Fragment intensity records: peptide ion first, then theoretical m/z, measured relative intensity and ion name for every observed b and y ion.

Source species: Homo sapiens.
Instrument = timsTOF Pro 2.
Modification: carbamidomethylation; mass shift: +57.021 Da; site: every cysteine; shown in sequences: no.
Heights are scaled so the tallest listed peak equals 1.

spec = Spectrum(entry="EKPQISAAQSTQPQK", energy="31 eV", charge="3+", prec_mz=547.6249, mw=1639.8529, x=np.array([372.22, 483.26, 596.34, 601.33, 688.36, 754.41, 816.42, 825.45]), rel_int=np.array([0.60, 0.52, 0.75, 0.53, 1.00, 0.54, 0.44, 0.55]), ann=["y3", "b4", "b5", "y5", "y6", "b7", "y7", "b8"])

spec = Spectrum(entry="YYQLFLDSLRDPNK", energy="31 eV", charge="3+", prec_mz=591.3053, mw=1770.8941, x=np.array([261.16, 315.17, 358.21, 415.23, 455.19, 473.24, 529.29, 568.28, 602.82, 659.36, 723.39, 804.92, 829.45, 944.48, 1057.56]), rel_int=np.array([0.70, 0.60, 0.35, 0.64, 0.64, 1.00, 0.82, 0.27, 0.95, 0.69, 0.93, 0.73, 0.68, 0.43, 0.39]), ann=["y2", "y5^2+", "y3", "y7^2+", "b3", "y4", "y9^2+", "b4", "y10^2+", "y11^2+", "y12^2+", "y13^2+", "y7", "y8", "y9"])

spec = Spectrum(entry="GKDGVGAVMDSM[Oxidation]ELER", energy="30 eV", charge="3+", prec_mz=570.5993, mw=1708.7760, x=np.array([417.25, 457.24, 546.29, 585.30, 684.37, 895.38]), rel_int=np.array([0.44, 0.68, 1.00, 0.43, 0.55, 0.46]), ann=["y3", "b5", "y4", "b7", "b8", "y7"])

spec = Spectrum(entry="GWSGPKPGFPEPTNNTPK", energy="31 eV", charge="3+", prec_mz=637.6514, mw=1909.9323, x=np.array([244.11, 244.17, 331.14, 345.21, 386.20, 459.26, 499.25, 506.26, 573.30, 613.31, 649.82, 674.35, 710.36, 762.40, 767.38, 771.40, 790.91, 834.39, 834.42, 900.44, 914.45, 997.49, 1140.55]), rel_int=np.array([0.19, 0.23, 0.16, 0.19, 0.27, 0.13, 0.68, 0.15, 0.19, 0.17, 0.19, 0.29, 0.09, 0.23, 0.16, 1.00, 0.19, 0.19, 0.59, 0.10, 0.35, 0.19, 0.08]), ann=["b2", "y2", "b3", "y3", "y7^2+", "y4", "y9^2+", "b10^2+", "y5", "b6", "y12^2+", "y6", "b7", "y14^2+", "b8", "y7", "y15^2+", "b16^2+", "y16^2+", "y8", "b9", "y9", "b11"])

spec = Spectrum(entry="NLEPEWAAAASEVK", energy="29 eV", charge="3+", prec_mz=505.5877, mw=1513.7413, x=np.array([246.18, 357.18, 454.23, 533.29, 583.27, 604.33, 675.37, 746.40, 769.35, 840.39]), rel_int=np.array([0.63, 0.31, 0.36, 0.33, 0.42, 0.49, 0.75, 1.00, 0.54, 0.53]), ann=["y2", "b3", "b4", "y5", "b5", "y6", "y7", "y8", "b6", "b7"])

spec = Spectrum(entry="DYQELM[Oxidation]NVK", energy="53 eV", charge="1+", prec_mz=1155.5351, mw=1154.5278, x=np.array([407.16, 507.26, 536.20, 620.34, 749.39, 1009.43]), rel_int=np.array([1.00, 0.42, 0.72, 0.75, 0.30, 0.16]), ann=["b3", "y4", "b4", "y5", "y6", "b8"])

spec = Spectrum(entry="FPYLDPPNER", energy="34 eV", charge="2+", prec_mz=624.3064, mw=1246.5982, x=np.array([408.19, 521.28, 612.31, 636.30, 727.34, 840.42, 1003.48]), rel_int=np.array([0.44, 0.16, 1.00, 0.44, 0.19, 0.15, 0.28]), ann=["b3", "b4", "y5", "b5", "y6", "y7", "y8"])

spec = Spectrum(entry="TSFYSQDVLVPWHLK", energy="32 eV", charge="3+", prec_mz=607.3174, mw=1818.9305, x=np.array([340.70, 446.77, 583.34, 586.25, 680.39, 742.90, 779.46, 829.34, 892.54, 928.40, 991.61, 1106.64, 1321.73]), rel_int=np.array([1.00, 0.28, 0.46, 0.44, 0.87, 0.57, 0.49, 0.66, 0.47, 0.45, 0.34, 0.35, 0.31]), ann=["y5^2+", "y7^2+", "y4", "b5", "y5", "y12^2+", "y6", "b7", "y7", "b8", "y8", "y9", "y11"])

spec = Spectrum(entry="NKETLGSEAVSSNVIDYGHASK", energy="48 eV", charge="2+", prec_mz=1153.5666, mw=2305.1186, x=np.array([473.24, 662.33, 730.37, 777.35, 930.45, 1029.52, 1103.55, 1277.61]), rel_int=np.array([1.00, 0.60, 0.91, 0.90, 0.43, 0.73, 0.66, 0.41]), ann=["b4", "y6", "b7", "y7", "b9", "b10", "y10", "y12"])

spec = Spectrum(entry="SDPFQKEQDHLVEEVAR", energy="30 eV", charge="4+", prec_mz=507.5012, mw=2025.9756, x=np.array([474.27, 534.28, 603.31, 662.83, 702.38, 726.88, 790.90, 815.46, 952.52]), rel_int=np.array([0.79, 1.00, 0.57, 0.70, 0.73, 0.53, 0.82, 0.94, 0.45]), ann=["y4", "y9^2+", "y5", "y11^2+", "y6", "y12^2+", "y13^2+", "y7", "y8"])

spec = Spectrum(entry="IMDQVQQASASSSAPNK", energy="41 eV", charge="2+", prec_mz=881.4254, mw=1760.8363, x=np.array([245.13, 261.16, 358.21, 360.16, 429.25, 488.22, 516.28, 587.29, 603.31, 690.34, 715.34, 761.38, 843.40, 848.41, 914.44, 919.45, 1001.47, 1047.51, 1159.54, 1175.57, 1404.64]), rel_int=np.array([0.72, 0.39, 0.63, 0.57, 0.48, 0.54, 0.59, 0.85, 1.00, 0.57, 0.78, 0.40, 0.22, 0.43, 0.32, 0.27, 0.46, 0.40, 0.31, 0.28, 0.09]), ann=["b2", "y2", "y3", "b3", "y4", "b4", "y5", "b5", "y6", "y7", "b6", "y8", "b7", "y9", "b8", "y10", "b9", "y11", "b11", "y12", "b14"])

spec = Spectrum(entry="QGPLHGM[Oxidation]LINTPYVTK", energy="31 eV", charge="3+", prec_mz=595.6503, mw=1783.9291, x=np.array([248.16, 267.15, 283.14, 295.66, 304.18, 347.23, 354.70, 369.17, 396.22, 411.72, 425.72, 468.26, 482.26, 510.29, 524.81, 533.28, 539.28, 589.80, 590.30, 598.32, 607.34, 626.83, 638.33, 695.36, 708.39, 719.86, 737.34, 751.91, 769.40, 800.43, 819.92, 822.44, 828.94, 850.42, 935.52, 963.51, 1048.60, 1077.55, 1178.60, 1195.64, 1252.66, 1502.80]), rel_int=np.array([0.11, 0.04, 0.05, 0.05, 0.05, 0.10, 0.04, 0.09, 0.05, 0.20, 0.11, 0.14, 0.10, 0.17, 0.04, 0.04, 0.03, 0.09, 0.13, 0.01, 0.69, 0.04, 0.03, 0.16, 0.36, 0.04, 0.12, 0.01, 0.08, 0.10, 0.03, 1.00, 0.13, 0.16, 0.14, 0.02, 0.06, 0.02, 0.02, 0.01, 0.02, 0.01]), ann=["y2", "b5^2+", "b3", "b6^2+", "y5^2+", "y3", "y6^2+", "b7^2+", "b4", "y7^2+", "b8^2+", "y8^2+", "b9^2+", "y4", "y9^2+", "b5", "b10^2+", "b11^2+", "b6", "y10^2+", "y5", "y11^2+", "b12^2+", "y12^2+", "y6", "b13^2+", "b7", "y13^2+", "b14^2+", "y14^2+", "b15^2+", "y7", "y15^2+", "b8", "y8", "b9", "y9", "b10", "b11", "y10", "y11", "y13"])